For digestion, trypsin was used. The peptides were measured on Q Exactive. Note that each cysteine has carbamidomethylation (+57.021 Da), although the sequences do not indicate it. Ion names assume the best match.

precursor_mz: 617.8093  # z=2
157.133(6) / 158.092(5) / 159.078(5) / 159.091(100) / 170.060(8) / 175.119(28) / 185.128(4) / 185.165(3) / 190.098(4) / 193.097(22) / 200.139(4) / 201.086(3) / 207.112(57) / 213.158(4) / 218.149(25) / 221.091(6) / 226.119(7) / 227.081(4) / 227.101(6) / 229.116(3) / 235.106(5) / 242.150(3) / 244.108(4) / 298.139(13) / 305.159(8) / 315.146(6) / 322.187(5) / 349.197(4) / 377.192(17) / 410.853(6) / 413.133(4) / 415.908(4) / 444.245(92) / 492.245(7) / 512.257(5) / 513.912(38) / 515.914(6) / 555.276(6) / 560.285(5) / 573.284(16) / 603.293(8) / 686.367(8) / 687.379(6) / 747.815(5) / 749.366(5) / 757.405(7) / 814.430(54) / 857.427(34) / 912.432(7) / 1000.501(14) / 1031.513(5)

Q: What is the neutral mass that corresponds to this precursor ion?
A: Subtract 1.00728 from the m/z and multiply the result by 2: 1233.604 Da.

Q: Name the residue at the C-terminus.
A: It is lysine (K).

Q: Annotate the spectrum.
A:
m/z 218.149: y2+
m/z 444.245: y4+
m/z 573.284: y5+
m/z 686.367: y6+
m/z 757.405: y7+
m/z 814.430: y8+
m/z 1000.501: y9+
m/z 235.106: b2+
m/z 200.139: y2-H2O+
m/z 555.276: y5-H2O+
m/z 492.245: y9-NH3++
m/z 207.112: a2+
m/z 157.133: int. AL-CO
m/z 185.128: int. AL
m/z 201.086: int. EA
m/z 227.101: int. EP
m/z 242.150: int. GAL
m/z 244.108: int. WG
m/z 298.139: int. PEA
m/z 159.091: W immonium

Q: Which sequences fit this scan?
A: AYWGALEPEAK (prob. 99%)

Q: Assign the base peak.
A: Peak at m/z 159.091, assigned W immonium: the immonium ion of tryptophan.

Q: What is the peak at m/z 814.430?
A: Peak m/z 814.430 -> y8+: the last 8 residues (GALEPEAK), charge 1+.

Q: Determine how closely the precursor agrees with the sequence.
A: The calculated m/z comes out at 617.8088, for an error of +0.9 ppm.

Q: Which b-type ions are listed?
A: b2.